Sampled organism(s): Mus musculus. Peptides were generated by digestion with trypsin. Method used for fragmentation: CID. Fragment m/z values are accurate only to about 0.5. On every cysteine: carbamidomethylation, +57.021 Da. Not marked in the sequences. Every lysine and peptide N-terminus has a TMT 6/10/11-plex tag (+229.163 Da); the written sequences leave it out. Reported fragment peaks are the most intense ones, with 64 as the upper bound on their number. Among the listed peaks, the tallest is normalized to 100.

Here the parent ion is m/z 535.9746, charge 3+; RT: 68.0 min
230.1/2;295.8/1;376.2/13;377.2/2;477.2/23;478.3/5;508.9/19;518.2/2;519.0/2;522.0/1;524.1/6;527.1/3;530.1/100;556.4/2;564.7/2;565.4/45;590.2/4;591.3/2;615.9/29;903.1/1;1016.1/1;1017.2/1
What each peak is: 376.2: y1 +K | 477.2: y2 +T | 590.2: y3 +L | 508.9: b8 2+ | 565.4: b9 2+ +L | 615.9: b10 2+ +T | 527.1: b3-H2O | 530.1: prec-H2O 3+ | 377.2: y1 isotope | 478.3: y2 isotope | 591.3: y3 isotope
What it could be:
1) LDSDGADLLTK, 90%
Mass error: -0.5 ppm
Cleavages seen: 3 of 10
Source protein: Cyclin-dependent kinase 16 (Cdk16, Q04735)
Taxon: Mus musculus
Observed mass: 1604.902 Da